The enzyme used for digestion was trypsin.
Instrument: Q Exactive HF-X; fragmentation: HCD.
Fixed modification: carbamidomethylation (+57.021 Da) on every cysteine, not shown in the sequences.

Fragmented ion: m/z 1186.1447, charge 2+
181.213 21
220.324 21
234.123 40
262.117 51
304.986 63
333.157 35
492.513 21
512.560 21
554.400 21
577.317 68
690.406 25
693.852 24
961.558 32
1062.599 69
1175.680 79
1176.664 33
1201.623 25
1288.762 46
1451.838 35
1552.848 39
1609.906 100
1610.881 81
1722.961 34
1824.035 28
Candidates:
- NFATNTLGTYLLTTGLISTLEK (0.50)
- NFATNTLGTYILTTGLISTLEK (0.50)
Leucine and isoleucine cannot be told apart here.
Precursor neutral mass: 2370.275 Da
Ions assigned under the best match:
234.123	a2
262.117	b2
333.157	b3
577.317	y5
690.406	y6
961.558	y9
1062.599	y10
1175.680	y11
1288.762	y12
1451.838	y13
1609.906	y15
1722.961	y16
1824.035	y17